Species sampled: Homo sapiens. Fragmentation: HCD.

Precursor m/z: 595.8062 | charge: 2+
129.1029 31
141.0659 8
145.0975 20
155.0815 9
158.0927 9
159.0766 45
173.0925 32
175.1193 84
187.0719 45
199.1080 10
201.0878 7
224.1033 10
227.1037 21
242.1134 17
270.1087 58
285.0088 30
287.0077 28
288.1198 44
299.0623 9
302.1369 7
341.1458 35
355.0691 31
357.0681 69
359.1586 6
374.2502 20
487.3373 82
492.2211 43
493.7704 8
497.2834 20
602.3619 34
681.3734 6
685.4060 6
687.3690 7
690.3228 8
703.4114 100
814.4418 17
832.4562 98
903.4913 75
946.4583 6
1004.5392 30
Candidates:
1) DATAETDLAKR - 99%
Chemical formula: C48H83N15O20; Calculated mass: 1189.5939 Da; Explained intensity: 71%; Observed mass: 1189.598 Da; Residues whose order the peaks leave open: D1-A2, A9-K10
Peak assignments: y6+ (703.4114); y7+ (832.4562); y1+ (175.1193); y4+ (487.3373); y8+ (903.4913); b3-H2O+ (270.1087); b2+ (187.0719); a2+ (159.0766); b3+ (288.1198); b4-H2O+ (341.1458); y5+ (602.3619); AT internal (173.0925); y9+ (1004.5392); AT-CO internal (145.0975); y3+ (374.2502); y7-H2O+ (814.4418); y1-NH3+ (158.0927); AT-H2O internal (155.0815); y9-H2O++ (493.7704); AE internal (201.0878); TAE internal (302.1369); b4+ (359.1586); y6-H2O+ (685.4060)